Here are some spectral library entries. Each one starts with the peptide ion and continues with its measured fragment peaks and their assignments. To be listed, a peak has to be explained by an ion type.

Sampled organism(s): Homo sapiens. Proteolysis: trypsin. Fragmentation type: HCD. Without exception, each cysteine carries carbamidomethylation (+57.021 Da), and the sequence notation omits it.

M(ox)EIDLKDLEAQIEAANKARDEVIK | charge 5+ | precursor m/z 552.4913
129.102 89 y1-H2O
130.086 57 y1-NH3
147.113 80 y1
173.092 14 int. EA-CO
183.077 13 int. EA-H2O
200.103 25 int. AQ
201.087 15 int. EA
201.123 41 int. ID-CO
213.087 11 b2-CH4SO
215.139 28 int. EI-CO
229.118 22 int. ID
243.134 22 int. EI
249.090 38 a2
259.074 16 b2-H2O
260.197 52 y2
277.085 54 b2
326.169 17 b3-CH4SO
357.214 14 int. DLK
359.266 11 y3
390.169 46 b3
441.197 17 b4-CH4SO
486.255 11 int. KDLE
488.309 13 y4
505.195 34 b4
536.808 26 y9^2
572.327 35 y10^2
585.320 13 y5-H2O
587.786 21 b10^2
607.845 100 y11^2
618.281 11 b5
663.361 45 y12-H2O^2
672.366 99 y12^2
672.868 99 y12^2+i
728.908 53 y13^2
784.425 19 y14-NH3^2
830.476 16 y7
861.403 17 b7
884.458 19 y16-NH3^2
Reliability: very high, 99%